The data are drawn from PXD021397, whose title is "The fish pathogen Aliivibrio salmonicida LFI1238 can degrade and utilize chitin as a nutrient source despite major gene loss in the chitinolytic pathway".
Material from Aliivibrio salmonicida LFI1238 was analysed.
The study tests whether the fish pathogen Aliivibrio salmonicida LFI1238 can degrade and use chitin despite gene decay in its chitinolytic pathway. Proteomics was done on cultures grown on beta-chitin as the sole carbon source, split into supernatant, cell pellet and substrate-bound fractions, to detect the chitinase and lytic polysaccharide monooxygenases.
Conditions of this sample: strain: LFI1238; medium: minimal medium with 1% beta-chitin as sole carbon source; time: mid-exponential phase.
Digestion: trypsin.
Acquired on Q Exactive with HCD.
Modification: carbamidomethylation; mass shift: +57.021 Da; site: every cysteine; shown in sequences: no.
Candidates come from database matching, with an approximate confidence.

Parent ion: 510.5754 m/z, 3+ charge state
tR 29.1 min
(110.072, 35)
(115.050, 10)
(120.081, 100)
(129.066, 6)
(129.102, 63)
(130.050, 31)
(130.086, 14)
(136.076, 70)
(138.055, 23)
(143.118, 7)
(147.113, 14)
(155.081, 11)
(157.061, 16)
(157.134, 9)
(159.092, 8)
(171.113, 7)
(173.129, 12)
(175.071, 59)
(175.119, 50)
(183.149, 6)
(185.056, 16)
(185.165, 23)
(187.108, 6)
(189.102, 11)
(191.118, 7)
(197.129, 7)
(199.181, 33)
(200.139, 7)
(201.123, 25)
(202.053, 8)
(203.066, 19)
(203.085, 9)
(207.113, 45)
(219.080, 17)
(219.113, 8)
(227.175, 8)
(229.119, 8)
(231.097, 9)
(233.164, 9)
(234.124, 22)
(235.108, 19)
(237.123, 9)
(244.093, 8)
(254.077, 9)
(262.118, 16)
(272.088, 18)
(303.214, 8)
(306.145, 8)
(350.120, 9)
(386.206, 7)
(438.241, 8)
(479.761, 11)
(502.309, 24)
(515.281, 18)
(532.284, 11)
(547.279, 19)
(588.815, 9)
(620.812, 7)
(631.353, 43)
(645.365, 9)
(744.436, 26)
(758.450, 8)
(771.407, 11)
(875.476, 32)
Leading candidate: DSSFAM[+15.9949]MLEAQKR (confident)
PTMs: oxidation on M6
Chemical formula: C63H104N18O22S2
Mass error: +1.9 ppm
Bonds covered: 9 of 12
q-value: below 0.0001
Source protein: Glutathione synthetase (gshB, B6EMV4)
Protein positions: 29-41
Taxon: Aliivibrio salmonicida
Residues the ladder does not order: D1-S2, A5-M6, A10-Q11
Interpreted peaks: 120.081 is immonium F; 175.071 is a2+; 175.119 is y1+; 185.056 is b2-H2O+; 203.066 is b2+; 272.088 is b3-H2O+; 303.214 is y2+; 306.145 is internal SFA; 350.120 is internal AM[+15.9949]M; 438.241 is y7++; 502.309 is y4+; 515.281 is y9-CH4SO++; 547.279 is y9++; 588.815 is y10-CH4SO++; 620.812 is y10++; 631.353 is y5+; 744.436 is y6+; 875.476 is y7+